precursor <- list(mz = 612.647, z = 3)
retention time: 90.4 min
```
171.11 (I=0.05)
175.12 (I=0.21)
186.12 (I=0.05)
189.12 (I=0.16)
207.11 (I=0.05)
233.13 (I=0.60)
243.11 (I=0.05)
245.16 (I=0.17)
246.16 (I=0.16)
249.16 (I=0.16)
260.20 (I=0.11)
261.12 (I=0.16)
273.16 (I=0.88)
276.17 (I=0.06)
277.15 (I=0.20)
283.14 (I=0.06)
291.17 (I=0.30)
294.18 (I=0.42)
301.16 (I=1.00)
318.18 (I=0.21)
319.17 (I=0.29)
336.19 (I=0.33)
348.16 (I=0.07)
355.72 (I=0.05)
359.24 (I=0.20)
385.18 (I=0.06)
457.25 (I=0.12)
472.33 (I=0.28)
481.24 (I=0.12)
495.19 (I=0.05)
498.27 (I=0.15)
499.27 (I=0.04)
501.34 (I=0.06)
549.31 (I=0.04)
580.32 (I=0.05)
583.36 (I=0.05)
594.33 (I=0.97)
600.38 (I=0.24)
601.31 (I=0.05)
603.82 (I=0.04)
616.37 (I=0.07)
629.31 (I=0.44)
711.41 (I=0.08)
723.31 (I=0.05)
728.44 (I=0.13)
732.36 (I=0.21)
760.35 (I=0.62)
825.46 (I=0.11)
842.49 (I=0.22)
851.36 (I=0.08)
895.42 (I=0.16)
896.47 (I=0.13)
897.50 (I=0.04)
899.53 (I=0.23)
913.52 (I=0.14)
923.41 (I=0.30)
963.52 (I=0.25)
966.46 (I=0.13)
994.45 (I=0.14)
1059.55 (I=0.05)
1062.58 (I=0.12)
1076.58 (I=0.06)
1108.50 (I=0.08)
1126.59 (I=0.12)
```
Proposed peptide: [Acetyl]-RGEIMMYANQQLLAR [highly likely, 85%]
Chemical formula: C78H130N24O23S2; Calculated monoisotopic mass: 1834.9182 Da; Order not fixed by the main ion series: R1-E3
Assigned peaks: 175.12 -> y1, 246.16 -> y2, 359.24 -> y3, 385.18 -> b3, 472.33 -> y4, 481.24 -> b4-NH3, 498.27 -> b4, 583.36 -> y5-NH3, 600.38 -> y5, 601.31 -> a5, 629.31 -> b5, 728.44 -> y6, 732.36 -> a6, 760.35 -> b6, 825.46 -> y7-NH3, 842.49 -> y7, 895.42 -> a7, 913.52 -> y8, 923.41 -> b7, 966.46 -> a8, 994.45 -> b8, 1059.55 -> y9-NH3, 1076.58 -> y9, 1108.50 -> b9

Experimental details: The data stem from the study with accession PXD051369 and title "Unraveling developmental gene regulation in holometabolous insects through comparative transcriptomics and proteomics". The specimen is from Bombyx mori. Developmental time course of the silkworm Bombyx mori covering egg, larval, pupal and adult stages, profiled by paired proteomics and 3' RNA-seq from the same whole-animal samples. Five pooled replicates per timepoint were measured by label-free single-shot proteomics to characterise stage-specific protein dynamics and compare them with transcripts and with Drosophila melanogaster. Experimental condition: material: whole animal; time: pupa, day 3 post-pupation; stage: pupa. Proteolysis was carried out with trypsin. Which instrument and fragmentation? Orbitrap Exploris 480 and HCD.